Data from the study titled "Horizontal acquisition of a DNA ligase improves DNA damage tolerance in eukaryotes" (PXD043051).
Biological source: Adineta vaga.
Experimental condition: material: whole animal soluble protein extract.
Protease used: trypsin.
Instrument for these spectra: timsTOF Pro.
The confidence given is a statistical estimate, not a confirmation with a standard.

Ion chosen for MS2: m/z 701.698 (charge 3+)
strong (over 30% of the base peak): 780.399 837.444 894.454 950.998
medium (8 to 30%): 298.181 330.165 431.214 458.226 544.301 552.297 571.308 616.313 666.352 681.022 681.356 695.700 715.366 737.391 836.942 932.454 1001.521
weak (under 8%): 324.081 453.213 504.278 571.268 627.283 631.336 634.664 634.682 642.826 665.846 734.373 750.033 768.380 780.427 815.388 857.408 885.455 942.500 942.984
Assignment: TTLDISAAVETE[Methyl]NNQLE[Methyl]VK
P(correct): 0.25
Other possibilities: TTLDISAAVE[Methyl]TE[Methyl]NNQLEVK (0.05); TTLDISAAVE[Methyl]TENNQLE[Methyl]VK (0.05)
Localization is not certain.
Marked peaks for the leading candidate: 330.165 int TLD, 431.214 b4, 544.301 b5, 616.313 y10(2+), 631.336 b6, 665.846 y11(2+), 695.700 precursor-H2O(3+), 780.399 y14(2+), 836.942 y15(2+), 837.444 y15(2+)+i, 885.455 y16-H2O(2+), 894.454 y16(2+), 950.998 y17(2+), 1001.521 b10